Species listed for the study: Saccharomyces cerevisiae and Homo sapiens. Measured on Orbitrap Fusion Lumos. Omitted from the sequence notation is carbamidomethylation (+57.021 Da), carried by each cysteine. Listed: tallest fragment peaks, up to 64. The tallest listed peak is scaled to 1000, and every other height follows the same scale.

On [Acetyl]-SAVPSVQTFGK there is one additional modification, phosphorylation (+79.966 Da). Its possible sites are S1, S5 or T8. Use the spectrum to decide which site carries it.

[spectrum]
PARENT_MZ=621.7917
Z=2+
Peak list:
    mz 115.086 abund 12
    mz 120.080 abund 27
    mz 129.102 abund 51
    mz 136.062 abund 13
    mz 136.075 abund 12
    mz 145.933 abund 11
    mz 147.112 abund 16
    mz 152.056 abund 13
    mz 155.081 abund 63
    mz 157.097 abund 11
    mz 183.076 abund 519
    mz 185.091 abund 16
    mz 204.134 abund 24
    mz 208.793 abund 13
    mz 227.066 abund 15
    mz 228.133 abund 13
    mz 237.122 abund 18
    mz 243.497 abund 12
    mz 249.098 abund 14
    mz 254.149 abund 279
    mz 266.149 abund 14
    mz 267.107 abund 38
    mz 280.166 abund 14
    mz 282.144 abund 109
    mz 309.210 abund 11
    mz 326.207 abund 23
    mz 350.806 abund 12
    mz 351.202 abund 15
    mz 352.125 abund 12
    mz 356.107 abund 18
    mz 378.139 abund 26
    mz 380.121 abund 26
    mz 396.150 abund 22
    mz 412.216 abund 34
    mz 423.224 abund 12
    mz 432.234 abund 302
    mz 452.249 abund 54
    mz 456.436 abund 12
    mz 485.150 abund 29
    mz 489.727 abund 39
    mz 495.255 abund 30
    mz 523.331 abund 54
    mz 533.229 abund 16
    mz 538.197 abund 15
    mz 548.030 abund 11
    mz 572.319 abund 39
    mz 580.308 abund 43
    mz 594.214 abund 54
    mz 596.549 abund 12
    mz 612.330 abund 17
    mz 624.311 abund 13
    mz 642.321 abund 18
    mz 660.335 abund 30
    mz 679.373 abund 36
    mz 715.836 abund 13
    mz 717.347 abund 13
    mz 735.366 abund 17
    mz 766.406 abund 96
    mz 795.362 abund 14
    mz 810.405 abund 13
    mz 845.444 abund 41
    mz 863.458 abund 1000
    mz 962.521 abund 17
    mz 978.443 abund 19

The peptide is [Acetyl]-S[Phospho]AVPSVQTFGK, with the modification on S1. Checked against y8²⁺ at 432.234, y7 at 766.406 and y8 at 863.458: S1 fits, no fit for S5. Ion evidence (y8²⁺ at 432.234, y7 at 766.406 and y8 at 863.458) fits S1, not T8.

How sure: very high
Peak labels: 863.458 -> y8, 183.076 -> b2-H3PO4, 432.234 -> y8²⁺, 282.144 -> b3-H3PO4, 766.406 -> y7, 452.249 -> y4, 129.102 -> y1-H2O, 580.308 -> y5, 845.444 -> y8-H2O, 679.373 -> y6, 412.216 -> int. PSVQ, 660.335 -> int. PSVQTF, 120.080 -> F immonium, 380.121 -> b3, 204.134 -> y2, 962.521 -> y9, 185.091 -> int. PS, 147.112 -> y1, 351.202 -> y3, 228.133 -> int. VQ, 352.125 -> a3, 423.224 -> y8-H2O²⁺, 157.097 -> int. PS-CO